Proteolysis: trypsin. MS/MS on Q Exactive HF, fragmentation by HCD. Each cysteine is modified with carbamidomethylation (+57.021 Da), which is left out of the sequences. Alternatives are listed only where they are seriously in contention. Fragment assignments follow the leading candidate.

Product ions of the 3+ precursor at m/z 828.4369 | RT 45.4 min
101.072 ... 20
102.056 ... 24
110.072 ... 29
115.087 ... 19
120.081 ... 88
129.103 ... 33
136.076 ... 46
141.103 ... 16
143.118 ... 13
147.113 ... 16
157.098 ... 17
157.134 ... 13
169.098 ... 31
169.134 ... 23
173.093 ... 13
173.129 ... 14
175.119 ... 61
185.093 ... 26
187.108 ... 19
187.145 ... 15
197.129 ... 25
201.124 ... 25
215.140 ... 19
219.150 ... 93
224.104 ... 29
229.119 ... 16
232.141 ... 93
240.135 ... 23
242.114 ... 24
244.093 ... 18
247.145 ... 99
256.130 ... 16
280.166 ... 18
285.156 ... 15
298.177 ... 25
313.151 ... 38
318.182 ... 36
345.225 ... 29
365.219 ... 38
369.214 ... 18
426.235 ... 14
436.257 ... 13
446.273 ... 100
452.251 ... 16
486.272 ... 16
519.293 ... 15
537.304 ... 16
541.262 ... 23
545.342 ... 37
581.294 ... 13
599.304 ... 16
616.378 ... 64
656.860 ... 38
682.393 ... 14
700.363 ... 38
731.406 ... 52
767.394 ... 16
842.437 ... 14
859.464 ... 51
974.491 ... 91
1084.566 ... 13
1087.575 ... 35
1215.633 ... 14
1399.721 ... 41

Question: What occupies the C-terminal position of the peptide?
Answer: R = arginine.

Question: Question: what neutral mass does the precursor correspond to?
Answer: 2482.289 Da, found by subtracting 1.00728 from the m/z and multiplying the difference by 3.

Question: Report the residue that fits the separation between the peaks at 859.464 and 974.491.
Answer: The match is aspartate (D): gap 115.027, residue mass 115.027.

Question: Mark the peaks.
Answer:
  175.119 y1 +R
  232.141 y2 +G
  345.225 y3 +I
  446.273 y4 +T
  545.342 y5 +V
  616.378 y6 +A
  731.406 y7 +D
  859.464 y8 +Q
  974.491 y9 +D
  1087.575 y10 +L
  1215.633 y12 +GA
  1399.721 y14 +PS
  700.363 y14++
  247.145 b2 +FV
  318.182 b3 +A
  486.272 b5 +PA
  682.393 b7 +PV
  1084.566 b11
  842.437 y8-NH3
  219.150 a2
  141.103 AP-CO internal
  157.098 PS-CO internal
  169.098 AP internal
  169.134 PV-CO internal
  173.093 TA internal
  173.129 VT-CO internal
  185.093 PS internal
  187.145 TI-CO internal
  197.129 PV internal
  201.124 VT internal
  215.140 TI internal
  224.104 PSG-H2O internal
  229.119 LD internal
  240.135 APA internal
  242.114 PSG internal
  244.093 DQ internal
  280.166 PVT-H2O internal
  298.177 PVT internal
  313.151 PSGA internal
  365.219 PAPV internal
  369.214 APVT internal
  426.235 PSGAL internal
  537.304 PAPVTA internal
  541.262 PSGALD internal
  599.304 PVTATE internal
  101.072 Q immonium
  102.056 E immonium
  120.081 F immonium

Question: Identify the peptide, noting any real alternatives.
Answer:
#1 FVAPAPVTATEPSGALDQDAVTIGR (prob. 99%)

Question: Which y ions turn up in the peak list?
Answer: y1, y2, y3, y4, y5, y6, y7, y8, y9, y10, y12 and y14.

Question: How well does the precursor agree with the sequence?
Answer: The expected m/z is 828.4307, making the error +7.4 ppm.

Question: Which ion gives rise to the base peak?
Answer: m/z 446.273 is identified as y4, representing the last 4 residues (TIGR), charge 1+.